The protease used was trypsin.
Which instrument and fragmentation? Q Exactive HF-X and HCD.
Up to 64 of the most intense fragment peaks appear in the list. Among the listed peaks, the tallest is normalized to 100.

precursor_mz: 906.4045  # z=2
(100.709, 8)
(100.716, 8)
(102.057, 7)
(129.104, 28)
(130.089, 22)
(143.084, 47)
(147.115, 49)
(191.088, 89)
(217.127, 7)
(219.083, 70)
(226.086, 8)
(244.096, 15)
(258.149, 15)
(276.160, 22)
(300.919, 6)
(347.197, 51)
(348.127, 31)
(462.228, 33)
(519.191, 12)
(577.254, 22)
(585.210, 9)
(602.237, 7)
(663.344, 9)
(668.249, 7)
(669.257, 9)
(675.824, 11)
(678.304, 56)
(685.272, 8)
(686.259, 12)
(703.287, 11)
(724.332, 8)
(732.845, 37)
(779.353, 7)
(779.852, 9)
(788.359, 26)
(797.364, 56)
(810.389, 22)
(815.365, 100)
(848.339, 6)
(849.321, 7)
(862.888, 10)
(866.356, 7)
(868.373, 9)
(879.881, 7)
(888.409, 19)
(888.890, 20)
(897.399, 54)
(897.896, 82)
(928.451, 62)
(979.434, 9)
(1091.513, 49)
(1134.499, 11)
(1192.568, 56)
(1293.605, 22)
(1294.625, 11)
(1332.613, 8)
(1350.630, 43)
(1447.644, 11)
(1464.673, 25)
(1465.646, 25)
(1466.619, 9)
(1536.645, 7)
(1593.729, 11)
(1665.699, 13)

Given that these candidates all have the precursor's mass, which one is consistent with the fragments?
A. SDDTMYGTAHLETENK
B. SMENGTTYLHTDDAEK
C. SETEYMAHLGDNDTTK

B, SMENGTTYLHTDDAEK. Looking at matched b and y ions, we get 3 for A, 24 for B and 3 for C.

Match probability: 99%
Assigned peaks: 102.057 = immonium E, 129.104 = y1-H2O, 130.089 = y1-NH3, 147.115 = y1, 191.088 = a2, 219.083 = b2, 226.086 = int. EN-H2O, 244.096 = int. EN, 258.149 = y2-H2O, 276.160 = y2, 347.197 = y3, 348.127 = b3, 462.228 = y4, 519.191 = b5, 577.254 = y5, 602.237 = b6-H2O, 675.824 = y12²⁺, 678.304 = y6, 703.287 = b7-H2O, 724.332 = y13-NH3²⁺, 732.845 = y13²⁺, 788.359 = y14-H2O²⁺, 797.364 = y14²⁺, 815.365 = y7, 862.888 = y15²⁺, 866.356 = b8-H2O, 897.399 = precursor-H2O²⁺, 897.896 = precursor-NH3²⁺, 928.451 = y8, 979.434 = b9-H2O, 1091.513 = y9, 1134.499 = b10, 1192.568 = y10, 1293.605 = y11, 1332.613 = y12-H2O, 1350.630 = y12, 1447.644 = y13-NH3, 1464.673 = y13, 1536.645 = b14, 1593.729 = y14, 1665.699 = b15